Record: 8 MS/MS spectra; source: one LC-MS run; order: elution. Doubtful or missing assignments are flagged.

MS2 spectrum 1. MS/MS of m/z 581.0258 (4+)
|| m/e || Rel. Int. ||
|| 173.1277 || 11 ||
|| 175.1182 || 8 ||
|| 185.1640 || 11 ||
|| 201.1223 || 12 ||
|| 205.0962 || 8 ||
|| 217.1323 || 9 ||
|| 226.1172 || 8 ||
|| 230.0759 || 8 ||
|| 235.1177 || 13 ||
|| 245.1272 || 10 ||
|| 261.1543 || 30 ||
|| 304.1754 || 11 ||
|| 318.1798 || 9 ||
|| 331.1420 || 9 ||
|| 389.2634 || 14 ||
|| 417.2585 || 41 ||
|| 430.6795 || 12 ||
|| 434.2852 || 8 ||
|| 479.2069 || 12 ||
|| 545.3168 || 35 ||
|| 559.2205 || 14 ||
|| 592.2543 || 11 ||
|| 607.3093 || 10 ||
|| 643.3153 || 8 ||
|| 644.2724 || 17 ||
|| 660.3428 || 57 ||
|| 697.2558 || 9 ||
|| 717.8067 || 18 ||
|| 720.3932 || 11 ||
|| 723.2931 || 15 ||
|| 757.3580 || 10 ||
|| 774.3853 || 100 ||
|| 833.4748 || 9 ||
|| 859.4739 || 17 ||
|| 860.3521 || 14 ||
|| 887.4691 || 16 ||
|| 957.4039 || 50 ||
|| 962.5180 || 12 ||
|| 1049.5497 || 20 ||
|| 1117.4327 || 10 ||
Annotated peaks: FG internal 205.10 | DN internal 230.08 | PH internal 235.12 | y2 261.15 | b2 304.18 | IFG internal 318.18 | GIC[Carbamidomethyl] internal 331.14 | a3 389.26 | b3 417.26 | y7^2 430.68 | y8^2 479.21 | b4 545.32 | y9^2 559.22 | y5 592.25 | b5-17 643.32 | y11^2 644.27 | b5 660.34 | PHMTDD internal 697.26 | y12^2 717.81 | y6 723.29 | b6-17 757.36 | b6 774.39 | a7 859.47 | y7 860.35 | b7 887.47 | y8 957.40 | y9 1117.43
Rank 1: RFIQDNIFGIC[Carbamidomethyl]PHMTDDNK
Match probability: 0.99
Formula: C100H153N29O31S2
Monoisotopic mass: 2320.0729 Da

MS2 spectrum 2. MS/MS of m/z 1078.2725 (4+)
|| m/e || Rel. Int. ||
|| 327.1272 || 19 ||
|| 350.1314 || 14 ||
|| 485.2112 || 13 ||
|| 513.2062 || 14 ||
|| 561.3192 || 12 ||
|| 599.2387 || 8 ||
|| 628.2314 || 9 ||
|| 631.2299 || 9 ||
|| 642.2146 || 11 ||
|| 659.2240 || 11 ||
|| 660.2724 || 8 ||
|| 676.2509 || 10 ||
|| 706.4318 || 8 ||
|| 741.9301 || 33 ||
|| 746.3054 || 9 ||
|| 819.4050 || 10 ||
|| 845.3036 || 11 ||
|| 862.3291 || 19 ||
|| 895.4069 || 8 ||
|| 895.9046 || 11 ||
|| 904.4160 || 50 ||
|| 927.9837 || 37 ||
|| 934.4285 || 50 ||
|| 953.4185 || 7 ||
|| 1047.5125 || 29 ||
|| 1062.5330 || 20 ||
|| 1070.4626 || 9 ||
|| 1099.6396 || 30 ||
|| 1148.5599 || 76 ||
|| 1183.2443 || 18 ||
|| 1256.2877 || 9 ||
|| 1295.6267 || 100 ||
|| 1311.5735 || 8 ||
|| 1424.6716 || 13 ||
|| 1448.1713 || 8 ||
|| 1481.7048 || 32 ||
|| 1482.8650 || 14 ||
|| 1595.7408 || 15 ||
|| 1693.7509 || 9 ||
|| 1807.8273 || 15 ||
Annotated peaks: PQC[Carbamidomethyl]V internal 485.21 | b7-17 599.24 | PC[Carbamidomethyl]DPAS internal 628.23 | PGDPC[Carbamidomethyl]D internal 642.21 | y14^2 741.93 | b8-17 746.31 | y17^2 927.98 | y20^2 1062.53 | y10 1099.64 | y31^3 1183.24 | y14 1482.87
Rank 1: SNTGGQAFPQC[Carbamidomethyl]VFDHWQILPGDPC[Carbamidomethyl]DPASKPGIVVTETRK
Match probability: 0.60

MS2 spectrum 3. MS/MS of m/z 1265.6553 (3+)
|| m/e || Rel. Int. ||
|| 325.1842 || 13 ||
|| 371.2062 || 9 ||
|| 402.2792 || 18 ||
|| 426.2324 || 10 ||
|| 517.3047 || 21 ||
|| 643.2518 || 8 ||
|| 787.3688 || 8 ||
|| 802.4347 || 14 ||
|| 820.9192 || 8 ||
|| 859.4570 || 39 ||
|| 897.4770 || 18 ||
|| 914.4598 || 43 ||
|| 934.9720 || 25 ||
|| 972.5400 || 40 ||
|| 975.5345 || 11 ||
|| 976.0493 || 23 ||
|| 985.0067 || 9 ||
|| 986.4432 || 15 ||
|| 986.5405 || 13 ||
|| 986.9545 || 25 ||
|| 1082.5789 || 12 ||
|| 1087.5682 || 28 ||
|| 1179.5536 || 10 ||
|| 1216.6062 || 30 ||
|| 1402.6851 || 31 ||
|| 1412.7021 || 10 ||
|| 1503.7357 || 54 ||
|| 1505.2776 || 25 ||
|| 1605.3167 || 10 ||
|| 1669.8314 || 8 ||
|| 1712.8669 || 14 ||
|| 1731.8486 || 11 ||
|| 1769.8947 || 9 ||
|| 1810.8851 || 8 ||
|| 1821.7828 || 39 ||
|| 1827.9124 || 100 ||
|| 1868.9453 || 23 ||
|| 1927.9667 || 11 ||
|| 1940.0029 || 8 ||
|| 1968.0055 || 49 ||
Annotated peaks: PNI internal 325.18 | b3 371.21 | y3 402.28 | PNIT internal 426.23 | y4 517.30 | b7 787.37 | y7 802.43 | b15^2 820.92 | y8 859.46 | y16^2 914.46 | b17^2 934.97 | y9 972.54 | y10 1087.57 | y11 1216.61 | y12 1402.69 | y13 1503.74 | y29^2 1605.32 | y31^2 1712.87 | y16 1827.91 | b17 1868.95 | a18 1940.00 | b18 1968.01
Rank 1: WALSQSNPSALRETVVEVPNITWEDIGGLDDVKR
Match probability: 0.90
Formula: C167H264N46O55
Monoisotopic mass: 3793.9275 Da

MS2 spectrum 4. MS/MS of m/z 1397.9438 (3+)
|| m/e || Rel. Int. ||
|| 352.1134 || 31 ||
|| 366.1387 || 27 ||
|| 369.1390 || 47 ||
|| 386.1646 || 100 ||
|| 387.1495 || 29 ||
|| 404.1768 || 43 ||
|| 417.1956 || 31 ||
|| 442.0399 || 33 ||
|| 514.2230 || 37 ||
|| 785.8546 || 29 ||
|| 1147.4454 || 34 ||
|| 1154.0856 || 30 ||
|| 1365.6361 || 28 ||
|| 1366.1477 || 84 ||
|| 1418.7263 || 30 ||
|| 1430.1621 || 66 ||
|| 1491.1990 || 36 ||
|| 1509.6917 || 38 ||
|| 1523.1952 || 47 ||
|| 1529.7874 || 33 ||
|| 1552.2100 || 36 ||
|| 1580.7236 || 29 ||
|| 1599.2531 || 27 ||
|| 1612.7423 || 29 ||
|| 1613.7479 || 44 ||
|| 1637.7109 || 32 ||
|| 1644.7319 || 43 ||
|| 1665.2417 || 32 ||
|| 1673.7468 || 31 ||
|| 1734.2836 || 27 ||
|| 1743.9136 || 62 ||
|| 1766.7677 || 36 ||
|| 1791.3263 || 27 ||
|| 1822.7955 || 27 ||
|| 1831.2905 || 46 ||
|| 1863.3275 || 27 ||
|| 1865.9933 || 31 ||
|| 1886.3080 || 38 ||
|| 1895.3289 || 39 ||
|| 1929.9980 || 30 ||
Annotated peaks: y3-18 386.16 | y3-17 387.15 | y3 404.18 | b4 417.20 | y4-18 514.22 | y11 1147.45 | b23^2 1365.64 | b23^2+i 1366.15 | b24^2 1430.16 | b26^2 1523.20 | b13 1529.79 | b29^2 1644.73 | b15 1743.91 | b16-64 1865.99 | b34-17^2 1886.31 | b16 1930.00
Rank 1: DSTLIM[Oxidation]QLLRDNLTLWTSDHAC[Carbamidomethyl]EEGEGGEGGEEQQEQ
Match probability: 0.90
Formula: C171H267N49O70S2
Monoisotopic mass: 4190.8281 Da

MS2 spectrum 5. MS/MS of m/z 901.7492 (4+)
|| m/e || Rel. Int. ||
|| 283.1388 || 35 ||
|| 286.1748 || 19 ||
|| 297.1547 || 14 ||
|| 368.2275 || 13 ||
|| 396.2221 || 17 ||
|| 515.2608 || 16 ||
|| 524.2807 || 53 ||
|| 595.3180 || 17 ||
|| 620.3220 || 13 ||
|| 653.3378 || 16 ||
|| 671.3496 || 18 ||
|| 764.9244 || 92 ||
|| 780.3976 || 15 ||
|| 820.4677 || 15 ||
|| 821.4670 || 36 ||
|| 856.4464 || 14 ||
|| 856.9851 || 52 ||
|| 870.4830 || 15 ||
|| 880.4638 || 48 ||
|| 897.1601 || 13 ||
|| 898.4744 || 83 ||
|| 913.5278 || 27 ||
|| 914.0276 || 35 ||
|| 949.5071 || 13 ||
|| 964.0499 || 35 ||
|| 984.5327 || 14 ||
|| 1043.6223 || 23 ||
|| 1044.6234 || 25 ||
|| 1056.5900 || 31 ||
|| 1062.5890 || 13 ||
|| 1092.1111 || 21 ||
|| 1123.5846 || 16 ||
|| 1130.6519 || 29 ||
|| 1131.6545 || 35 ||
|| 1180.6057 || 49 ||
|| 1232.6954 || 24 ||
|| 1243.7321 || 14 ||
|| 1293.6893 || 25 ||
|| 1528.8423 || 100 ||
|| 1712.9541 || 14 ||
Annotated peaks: PGAG internal 283.14 | TIA internal 286.17 | PAQ internal 297.15 | PGAGL internal 396.22 | b6 515.26 | PGAGLQ internal 524.28 | b8-18 653.34 | b8 671.35 | y14^2 764.92 | y7 820.47 | y15^2 821.47 | y16^2 856.99 | y26^3 870.48 | b11-18 880.46 | b11 898.47 | y17^2 913.53 | y17^2+i 914.03 | y8 949.51 | y18^2 964.05 | y20^2 1056.59 | y9 1062.59 | y21^2 1092.11 | b14 1123.58 | b15 1180.61 | y11 1232.70 | b16 1293.69 | y14 1528.84 | y16 1712.95
Rank 1: GPGFGVGVGGIPGAGLQAGQTIALPAQGLIEFRDALAK
Match probability: 0.90
Formula: C163H263N45O47
Monoisotopic mass: 3602.9573 Da

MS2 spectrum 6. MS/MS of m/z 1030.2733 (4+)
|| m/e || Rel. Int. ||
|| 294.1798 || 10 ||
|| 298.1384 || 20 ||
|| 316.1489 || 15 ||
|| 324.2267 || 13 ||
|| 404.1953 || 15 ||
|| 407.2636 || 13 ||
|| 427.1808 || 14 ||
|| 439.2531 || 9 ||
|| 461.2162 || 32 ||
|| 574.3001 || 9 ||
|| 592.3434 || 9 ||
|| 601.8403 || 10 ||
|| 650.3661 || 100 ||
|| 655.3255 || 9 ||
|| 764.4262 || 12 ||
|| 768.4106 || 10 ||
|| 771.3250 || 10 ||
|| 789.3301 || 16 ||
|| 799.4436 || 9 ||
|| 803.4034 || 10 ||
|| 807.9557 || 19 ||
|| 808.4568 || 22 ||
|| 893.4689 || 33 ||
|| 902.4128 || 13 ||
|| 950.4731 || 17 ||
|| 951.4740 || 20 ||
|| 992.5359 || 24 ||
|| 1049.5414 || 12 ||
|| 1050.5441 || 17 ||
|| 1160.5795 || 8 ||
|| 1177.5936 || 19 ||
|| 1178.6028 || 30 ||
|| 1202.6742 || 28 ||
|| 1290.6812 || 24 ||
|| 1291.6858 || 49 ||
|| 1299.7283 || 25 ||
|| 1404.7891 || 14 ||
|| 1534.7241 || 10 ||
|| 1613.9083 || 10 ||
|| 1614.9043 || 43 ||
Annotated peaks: y2 294.18 | y3 407.26 | PLVE internal 439.25 | y5 592.34 | y11^2 601.84 | y12^2 650.37 | y7 764.43 | b9-18 771.33 | b9 789.33 | y8 893.47 | b10 902.41 | y9 992.54 | y11 1202.67 | y12 1299.73
Rank 1: SGSAADTQAIADVVTYQLGFHSIELDEPPLVETAANLFK
Match probability: 0.90
Formula: C184H285N45O62
Monoisotopic mass: 4117.0532 Da

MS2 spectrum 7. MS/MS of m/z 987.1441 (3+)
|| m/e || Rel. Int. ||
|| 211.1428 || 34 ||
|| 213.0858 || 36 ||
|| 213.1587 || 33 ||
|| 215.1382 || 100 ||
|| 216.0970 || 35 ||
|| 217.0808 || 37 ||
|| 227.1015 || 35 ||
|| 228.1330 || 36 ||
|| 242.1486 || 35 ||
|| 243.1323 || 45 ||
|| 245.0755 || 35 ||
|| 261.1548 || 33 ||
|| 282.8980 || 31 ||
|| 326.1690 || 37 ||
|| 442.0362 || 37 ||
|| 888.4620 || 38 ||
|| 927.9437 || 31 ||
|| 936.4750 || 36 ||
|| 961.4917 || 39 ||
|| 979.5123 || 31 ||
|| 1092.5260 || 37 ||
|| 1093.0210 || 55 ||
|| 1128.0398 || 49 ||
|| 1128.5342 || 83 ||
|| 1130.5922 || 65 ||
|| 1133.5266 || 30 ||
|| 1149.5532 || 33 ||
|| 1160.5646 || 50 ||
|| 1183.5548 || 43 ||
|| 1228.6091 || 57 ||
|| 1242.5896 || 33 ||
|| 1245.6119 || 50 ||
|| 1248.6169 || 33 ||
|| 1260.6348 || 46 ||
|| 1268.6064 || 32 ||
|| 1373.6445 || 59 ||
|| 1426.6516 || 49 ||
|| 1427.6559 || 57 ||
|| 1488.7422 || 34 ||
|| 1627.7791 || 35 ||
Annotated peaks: b2 215.14 | y16^2 927.94 | y19^2 1092.53 | y19^2+i 1093.02 | y20^2 1128.04 | y20^2+i 1128.53 | y10 1160.56 | y12 1426.65 | y12+i 1427.66
Rank 1: TLSSSTQASIEIDSLHEGTDFYTSITR
Match probability: 0.90
Formula: C126H199N33O49
Monoisotopic mass: 2958.4094 Da

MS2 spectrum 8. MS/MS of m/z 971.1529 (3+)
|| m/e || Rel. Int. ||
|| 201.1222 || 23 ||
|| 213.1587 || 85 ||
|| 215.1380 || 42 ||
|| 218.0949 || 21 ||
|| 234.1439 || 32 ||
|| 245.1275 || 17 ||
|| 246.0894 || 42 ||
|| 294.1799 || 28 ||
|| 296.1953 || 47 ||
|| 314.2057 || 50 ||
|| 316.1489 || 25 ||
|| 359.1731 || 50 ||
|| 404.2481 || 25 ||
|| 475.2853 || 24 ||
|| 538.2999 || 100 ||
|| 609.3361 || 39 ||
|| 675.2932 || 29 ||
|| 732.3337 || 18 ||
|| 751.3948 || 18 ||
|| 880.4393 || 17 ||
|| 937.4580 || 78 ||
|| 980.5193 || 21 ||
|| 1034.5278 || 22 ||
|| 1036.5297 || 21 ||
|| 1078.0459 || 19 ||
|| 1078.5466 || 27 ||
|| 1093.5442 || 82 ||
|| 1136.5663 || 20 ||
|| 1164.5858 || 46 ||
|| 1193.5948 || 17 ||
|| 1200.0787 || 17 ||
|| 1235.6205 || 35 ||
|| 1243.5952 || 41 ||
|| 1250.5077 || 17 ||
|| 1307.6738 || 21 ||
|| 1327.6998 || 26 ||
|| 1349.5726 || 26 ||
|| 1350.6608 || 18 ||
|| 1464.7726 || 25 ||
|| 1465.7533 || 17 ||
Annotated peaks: y2 234.14 | y4 404.25 | y5 475.29 | y7 751.39 | y8 880.44 | y9 937.46 | y10 1036.53 | y11 1093.54 | y12 1164.59 | y13 1235.62
Rank 1: NM[Oxidation]ITGTSQADC[Carbamidomethyl]GVLIVAAGVGEFEAGISK
Match probability: 0.90
Formula: C123H203N33O44S2
Monoisotopic mass: 2910.4103 Da

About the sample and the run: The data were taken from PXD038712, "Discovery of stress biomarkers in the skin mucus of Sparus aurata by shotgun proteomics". Species of origin: Sparus aurata. The sample: material: skin mucus; treatment: hypoxia. Digestion enzyme: trypsin. MS/MS acquired on Q Exactive.